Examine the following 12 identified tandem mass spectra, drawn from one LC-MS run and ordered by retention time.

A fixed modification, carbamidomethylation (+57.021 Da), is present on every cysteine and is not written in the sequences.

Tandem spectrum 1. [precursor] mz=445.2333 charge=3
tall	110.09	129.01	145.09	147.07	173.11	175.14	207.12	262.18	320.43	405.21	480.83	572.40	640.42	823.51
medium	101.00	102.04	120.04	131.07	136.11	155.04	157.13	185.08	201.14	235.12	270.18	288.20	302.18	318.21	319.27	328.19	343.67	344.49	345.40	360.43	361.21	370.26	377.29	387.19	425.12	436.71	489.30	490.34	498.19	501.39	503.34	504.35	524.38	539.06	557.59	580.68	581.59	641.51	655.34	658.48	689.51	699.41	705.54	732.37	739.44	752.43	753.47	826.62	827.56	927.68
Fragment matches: [(120.04, "F immonium"), (145.09, "b2"), (157.13, "y1-H2O"), (175.14, "y1"), (262.18, "y2"), (318.21, "b8++"), (361.21, "y3"), (489.30, "b6-H2O"), (503.34, "y5"), (580.68, "b14++"), (699.41, "y7"), (732.37, "b9")]
Top candidate: GSFGSAGAPVAAVSR
Posterior probability: 0.95
Alternative assignments: n/a
Elemental formula: C57H92N18O19
Observed mass: 1332.678 Da

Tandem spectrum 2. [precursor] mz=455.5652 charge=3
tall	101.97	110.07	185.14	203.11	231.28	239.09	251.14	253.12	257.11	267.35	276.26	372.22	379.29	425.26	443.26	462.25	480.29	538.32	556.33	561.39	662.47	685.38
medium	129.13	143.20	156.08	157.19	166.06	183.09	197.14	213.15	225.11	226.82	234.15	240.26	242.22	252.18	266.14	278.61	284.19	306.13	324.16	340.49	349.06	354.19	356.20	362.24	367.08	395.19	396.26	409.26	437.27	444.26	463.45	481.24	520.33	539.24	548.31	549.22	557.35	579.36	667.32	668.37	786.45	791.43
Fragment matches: [(110.07, "H immonium"), (129.13, "y2++"), (251.14, "b2"), (257.11, "y2"), (354.19, "y3-H2O"), (362.24, "b3-NH3"), (372.22, "y3"), (379.29, "b3"), (443.26, "y4"), (444.26, "y4 M+1"), (462.25, "b4-H2O or b8++"), (480.29, "b4"), (481.24, "b4 M+1"), (556.33, "y5"), (557.35, "y5 M+1"), (561.39, "b5-H2O"), (579.36, "b5"), (685.38, "y6"), (786.45, "y7"), (791.43, "b7-H2O")]
Top candidate: IHQTVTELADHT
Posterior probability: 0.99
Alternative assignments: n/a
Elemental formula: C58H93N17O21
Observed mass: 1363.674 Da

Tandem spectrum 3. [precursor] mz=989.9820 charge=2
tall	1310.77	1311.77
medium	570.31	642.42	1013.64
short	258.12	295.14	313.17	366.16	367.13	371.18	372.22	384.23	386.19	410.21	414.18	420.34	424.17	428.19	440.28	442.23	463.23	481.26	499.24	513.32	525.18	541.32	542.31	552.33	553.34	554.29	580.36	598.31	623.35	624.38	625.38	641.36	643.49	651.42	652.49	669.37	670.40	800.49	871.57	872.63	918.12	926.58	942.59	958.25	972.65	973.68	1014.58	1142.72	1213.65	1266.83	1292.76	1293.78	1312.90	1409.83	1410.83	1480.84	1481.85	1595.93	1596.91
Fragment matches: [(295.14, "b4-H2O"), (313.17, "b4"), (366.16, "b5-H2O"), (384.23, "b5"), (481.26, "b6-H2O"), (499.24, "b6"), (552.33, "b7-H2O"), (570.31, "b7"), (624.38, "y6-H2O"), (641.36, "a8"), (642.42, "y6"), (643.49, "y6 M+1"), (651.42, "b8-H2O"), (652.49, "b8-H2O M+1"), (669.37, "b8"), (670.40, "b8 M+1"), (800.49, "y8"), (871.57, "y9"), (872.63, "y9 M+1"), (942.59, "y10"), (1013.64, "y11"), (1014.58, "y11 M+1"), (1142.72, "y12"), (1213.65, "y13"), (1292.76, "y14-H2O"), (1293.78, "y14-NH3"), (1310.77, "y14"), (1311.77, "y14 M+1"), (1409.83, "y15"), (1410.83, "y15 M+1"), (1480.84, "y16"), (1481.85, "y16 M+1"), (1595.93, "y17"), (1596.91, "y17 M+1")]
Top candidate: AGPSADAVPAEAAAGTPQGNAR
Posterior probability: 0.99
Alternative assignments: n/a
Elemental formula: C81H131N27O31
Observed mass: 1977.949 Da

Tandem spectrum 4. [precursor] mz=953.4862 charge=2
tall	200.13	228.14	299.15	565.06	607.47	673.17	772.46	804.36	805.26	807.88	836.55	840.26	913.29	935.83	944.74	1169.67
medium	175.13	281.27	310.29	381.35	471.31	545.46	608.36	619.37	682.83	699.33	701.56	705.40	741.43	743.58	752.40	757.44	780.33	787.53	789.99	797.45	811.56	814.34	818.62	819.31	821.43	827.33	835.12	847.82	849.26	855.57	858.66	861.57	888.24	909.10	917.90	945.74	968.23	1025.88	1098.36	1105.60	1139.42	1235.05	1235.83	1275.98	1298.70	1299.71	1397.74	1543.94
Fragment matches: [(200.13, "a2"), (228.14, "b2"), (281.27, "b3-H2O"), (299.15, "b3"), (381.35, "y3"), (607.47, "y5"), (699.33, "y12++ or b13++"), (804.36, "y14++"), (840.26, "y15++"), (944.74, "precursor-H2O++"), (1098.36, "y9"), (1169.67, "y10"), (1298.70, "y11"), (1397.74, "y12")]
Top candidate: QVAPLVEAM[Oxidation]SEKPEYAK
Posterior probability: 0.98
Alternative assignments: n/a
Elemental formula: C84H136N20O28S
Observed mass: 1904.958 Da

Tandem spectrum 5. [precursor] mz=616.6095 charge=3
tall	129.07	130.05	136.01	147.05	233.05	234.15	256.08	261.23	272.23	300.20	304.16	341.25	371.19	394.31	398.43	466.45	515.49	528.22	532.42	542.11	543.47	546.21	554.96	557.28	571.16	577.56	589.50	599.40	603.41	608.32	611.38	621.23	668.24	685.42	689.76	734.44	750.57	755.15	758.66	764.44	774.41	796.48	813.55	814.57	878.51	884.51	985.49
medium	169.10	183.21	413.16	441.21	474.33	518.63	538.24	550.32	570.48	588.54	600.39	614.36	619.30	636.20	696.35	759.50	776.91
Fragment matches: [(136.01, "Y immonium"), (147.05, "y1"), (394.31, "y3"), (518.63, "b10++"), (557.28, "y4"), (614.36, "y10++"), (621.23, "b6"), (685.42, "y5"), (734.44, "b7"), (813.55, "y6"), (884.51, "y7"), (985.49, "y8")]
Top candidate: YSAPSDLETAQQYCSK
Posterior probability: 0.99
Alternative assignments: n/a
Elemental formula: C78H118N20O30S
Observed mass: 1846.807 Da

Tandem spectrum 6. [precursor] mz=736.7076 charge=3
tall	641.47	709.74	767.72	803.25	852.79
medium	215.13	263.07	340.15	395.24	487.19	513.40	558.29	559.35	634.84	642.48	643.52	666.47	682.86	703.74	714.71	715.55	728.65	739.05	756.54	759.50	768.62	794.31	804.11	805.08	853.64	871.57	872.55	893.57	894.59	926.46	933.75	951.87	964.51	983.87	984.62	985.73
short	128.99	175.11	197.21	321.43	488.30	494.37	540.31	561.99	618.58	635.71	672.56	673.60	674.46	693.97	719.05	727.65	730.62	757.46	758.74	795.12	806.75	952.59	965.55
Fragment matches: [(215.13, "a2"), (321.43, "y5++"), (340.15, "b3-H2O"), (487.19, "b9++ or b4-H2O"), (618.58, "y10++"), (641.47, "y5"), (642.48, "y5 M+1"), (693.97, "y18+++"), (739.05, "y12++"), (756.54, "y6"), (757.46, "y6 M+1"), (767.72, "y13++"), (803.25, "y14++"), (852.79, "y15++"), (871.57, "y7"), (872.55, "y7 M+1"), (926.46, "y16++"), (983.87, "y17++")]
Top candidate: ELDM[Oxidation]VAGLQNHIDDPQLRK
Posterior probability: 0.99
Alternative assignments: n/a
Elemental formula: C93H154N28O32S
Observed mass: 2207.101 Da

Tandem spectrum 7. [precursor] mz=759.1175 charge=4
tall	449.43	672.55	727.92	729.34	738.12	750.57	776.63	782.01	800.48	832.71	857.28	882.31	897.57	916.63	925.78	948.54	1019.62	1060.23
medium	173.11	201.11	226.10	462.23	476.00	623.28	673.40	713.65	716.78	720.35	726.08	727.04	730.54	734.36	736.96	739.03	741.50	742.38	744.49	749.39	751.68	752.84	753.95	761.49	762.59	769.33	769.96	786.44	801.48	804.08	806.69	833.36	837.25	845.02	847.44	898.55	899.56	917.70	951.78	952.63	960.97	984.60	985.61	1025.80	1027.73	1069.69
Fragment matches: [(449.43, "y9++"), (462.23, "y4"), (672.55, "y6"), (673.40, "y6 M+1"), (729.34, "y7"), (730.54, "y7 M+1"), (800.48, "y8"), (801.48, "y8 M+1"), (804.08, "b15++"), (832.71, "b16++"), (882.31, "b17++"), (897.57, "y9"), (898.55, "y9 M+1"), (916.63, "b18-H2O++"), (925.78, "b18++"), (960.97, "b19++"), (984.60, "y10"), (985.61, "y10 M+1"), (1025.80, "b20++"), (1060.23, "b21-H2O++")]
Top candidate: AAGISHYSPHPCQLSGVSAESPAGPLEASR
Posterior probability: 0.90
Alternative assignments: n/a
Elemental formula: C129H201N39O44S
Observed mass: 3032.441 Da

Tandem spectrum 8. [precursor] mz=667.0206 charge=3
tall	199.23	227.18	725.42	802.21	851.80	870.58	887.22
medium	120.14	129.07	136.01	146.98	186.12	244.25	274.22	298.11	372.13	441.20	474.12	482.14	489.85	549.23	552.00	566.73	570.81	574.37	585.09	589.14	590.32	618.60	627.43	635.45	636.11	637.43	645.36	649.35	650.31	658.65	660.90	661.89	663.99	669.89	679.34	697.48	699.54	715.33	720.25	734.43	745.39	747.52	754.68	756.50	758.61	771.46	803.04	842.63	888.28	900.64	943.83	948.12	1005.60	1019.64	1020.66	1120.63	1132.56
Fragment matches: [(199.23, "a2"), (227.18, "b2"), (298.11, "b3"), (658.65, "y12++"), (715.33, "y13++"), (725.42, "y6"), (758.61, "y14++"), (771.46, "b8"), (802.21, "y15++"), (851.80, "y16++"), (887.22, "y17++"), (943.83, "y18++")]
Top candidate: LLAVSSLSSEATDAPERPR
Posterior probability: 0.99
Alternative assignments: n/a
Elemental formula: C84H143N25O31
Observed mass: 1998.040 Da

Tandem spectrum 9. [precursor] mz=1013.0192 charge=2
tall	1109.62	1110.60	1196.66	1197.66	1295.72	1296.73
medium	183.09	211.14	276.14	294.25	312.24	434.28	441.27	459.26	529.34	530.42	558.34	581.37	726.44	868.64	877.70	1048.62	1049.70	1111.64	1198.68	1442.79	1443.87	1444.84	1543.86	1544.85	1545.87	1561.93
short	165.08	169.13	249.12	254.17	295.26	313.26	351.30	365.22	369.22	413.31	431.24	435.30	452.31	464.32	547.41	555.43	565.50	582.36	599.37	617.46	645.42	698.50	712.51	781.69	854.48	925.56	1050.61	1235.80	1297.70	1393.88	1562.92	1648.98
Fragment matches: [(183.09, "b2-H2O"), (254.17, "b3-H2O"), (276.14, "y2"), (351.30, "b4-H2O"), (369.22, "b4"), (464.32, "b5-H2O"), (565.50, "b6-H2O"), (712.51, "b7-H2O"), (726.44, "y6"), (854.48, "y7"), (868.64, "y16-H2O++"), (877.70, "y16++"), (925.56, "y8"), (1109.62, "y10"), (1110.60, "y10 M+1"), (1196.66, "y11"), (1197.66, "y11 M+1"), (1295.72, "y12"), (1296.73, "y12 M+1"), (1442.79, "y13"), (1443.87, "y13 M+1"), (1543.86, "y14"), (1544.85, "y14 M+1")]
Top candidate: LSAPLTFVSPSAQGTYETR
Posterior probability: 0.99
Alternative assignments: n/a
Elemental formula: C90H141N23O30
Observed mass: 2024.024 Da

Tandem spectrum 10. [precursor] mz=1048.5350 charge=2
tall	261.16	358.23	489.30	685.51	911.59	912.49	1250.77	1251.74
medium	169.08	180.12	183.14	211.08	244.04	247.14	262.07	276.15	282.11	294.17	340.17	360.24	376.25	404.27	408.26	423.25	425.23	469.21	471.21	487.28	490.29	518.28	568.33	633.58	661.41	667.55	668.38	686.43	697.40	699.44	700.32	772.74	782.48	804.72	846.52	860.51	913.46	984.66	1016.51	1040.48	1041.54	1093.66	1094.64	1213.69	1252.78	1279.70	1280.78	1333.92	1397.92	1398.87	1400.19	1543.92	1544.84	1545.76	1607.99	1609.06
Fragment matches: [(261.16, "b2"), (276.15, "y2"), (358.23, "y3-NH3"), (360.24, "b3"), (471.21, "b4-H2O"), (489.30, "b4 or y4"), (568.33, "b5-H2O"), (667.55, "y6-H2O"), (685.51, "y6"), (686.43, "y6 M+1"), (699.44, "b6"), (700.32, "b6 M+1"), (804.72, "y14++"), (846.52, "b7"), (911.59, "y8"), (912.49, "y8 M+1"), (1250.77, "y11"), (1251.74, "y11 M+1"), (1397.92, "y12"), (1607.99, "y14"), (1609.06, "y14 M+1")]
Top candidate: IM[Oxidation]VEPLM[Oxidation]PIEPEPVNVEK
Posterior probability: 0.99
Alternative assignments: n/a
Elemental formula: C93H154N20O30S2
Observed mass: 2095.055 Da

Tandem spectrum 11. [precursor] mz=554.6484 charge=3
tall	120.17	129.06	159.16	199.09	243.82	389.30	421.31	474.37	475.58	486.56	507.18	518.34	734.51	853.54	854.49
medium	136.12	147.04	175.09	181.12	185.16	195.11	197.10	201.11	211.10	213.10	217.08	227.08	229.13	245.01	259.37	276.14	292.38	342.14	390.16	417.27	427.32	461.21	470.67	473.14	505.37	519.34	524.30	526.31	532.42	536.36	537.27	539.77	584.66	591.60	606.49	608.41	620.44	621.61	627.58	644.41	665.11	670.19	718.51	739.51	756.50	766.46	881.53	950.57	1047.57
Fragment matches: [(120.17, "F immonium"), (129.06, "y1-H2O"), (136.12, "Y immonium"), (147.04, "y1"), (199.09, "a2"), (227.08, "b2"), (421.31, "b4"), (427.32, "y7++"), (518.34, "b5 or b10++"), (524.30, "y9++"), (621.61, "y11++"), (670.19, "y12++"), (718.51, "y13++"), (756.50, "y6"), (853.54, "y7"), (854.49, "y7 M+1"), (950.57, "y8"), (1047.57, "y9")]
Top candidate: LLPPPPPPPEYVFAK
Posterior probability: 0.99
Alternative assignments: n/a
Elemental formula: C84H124N16O19
Observed mass: 1660.923 Da

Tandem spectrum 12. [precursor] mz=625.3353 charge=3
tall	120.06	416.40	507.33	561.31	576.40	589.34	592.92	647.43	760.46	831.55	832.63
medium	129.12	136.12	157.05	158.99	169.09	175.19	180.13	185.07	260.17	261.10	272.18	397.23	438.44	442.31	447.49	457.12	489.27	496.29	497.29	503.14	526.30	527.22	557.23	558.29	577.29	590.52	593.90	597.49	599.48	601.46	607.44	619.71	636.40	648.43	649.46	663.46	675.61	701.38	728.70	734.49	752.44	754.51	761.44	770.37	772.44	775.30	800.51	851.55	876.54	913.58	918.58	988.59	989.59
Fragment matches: [(120.06, "F immonium"), (175.19, "y1"), (416.40, "y9++"), (507.33, "y5"), (589.34, "y6-NH3"), (597.49, "b14-H2O++"), (619.71, "precursor-H2O+++"), (663.46, "y7"), (675.61, "b16-H2O++"), (734.49, "y8"), (754.51, "b9-H2O"), (772.44, "b9"), (831.55, "y9"), (832.63, "y9 M+1"), (851.55, "y19++"), (918.58, "y10")]
Top candidate: TAGFLGAPGLASPAGVFGGAR
Posterior probability: 0.99
Alternative assignments: n/a
Elemental formula: C85H132N24O24
Observed mass: 1872.984 Da

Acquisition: Organism(s): Toxoplasma gondii. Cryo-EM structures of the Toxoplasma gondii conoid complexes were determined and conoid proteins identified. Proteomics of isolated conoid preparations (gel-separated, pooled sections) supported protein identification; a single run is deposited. The peptides come from proteins digested with trypsin. Mass spectrometer: Orbitrap Eclipse. Fragment m/z values are accurate only to about 0.5.